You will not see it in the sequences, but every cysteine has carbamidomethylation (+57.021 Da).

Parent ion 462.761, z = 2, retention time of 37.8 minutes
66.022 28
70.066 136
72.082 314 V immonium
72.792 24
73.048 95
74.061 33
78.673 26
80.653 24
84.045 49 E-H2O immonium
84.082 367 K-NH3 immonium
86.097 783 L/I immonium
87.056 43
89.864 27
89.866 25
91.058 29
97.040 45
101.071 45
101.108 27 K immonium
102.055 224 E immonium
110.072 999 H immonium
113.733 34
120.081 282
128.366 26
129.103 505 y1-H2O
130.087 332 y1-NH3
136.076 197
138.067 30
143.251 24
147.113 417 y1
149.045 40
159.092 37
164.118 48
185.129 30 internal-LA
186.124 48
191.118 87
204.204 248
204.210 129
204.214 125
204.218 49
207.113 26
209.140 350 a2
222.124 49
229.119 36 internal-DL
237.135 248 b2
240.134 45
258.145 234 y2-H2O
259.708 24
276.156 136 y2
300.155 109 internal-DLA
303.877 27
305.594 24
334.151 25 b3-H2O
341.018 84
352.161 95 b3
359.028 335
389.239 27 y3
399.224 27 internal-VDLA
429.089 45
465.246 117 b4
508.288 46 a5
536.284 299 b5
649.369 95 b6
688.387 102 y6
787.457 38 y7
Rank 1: HVDLAIEK
Match confidence: 0.99
Close rivals: none
PTMs: none
Chemical formula: C41H69N11O13
Intensity explained: 70%
Cleavages seen: 7 of 7
Measured neutral mass: 923.507 Da
Stretches of unproven order: none

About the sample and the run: Peptides were produced with trypsin as the protease. Which instrument? Q Exactive.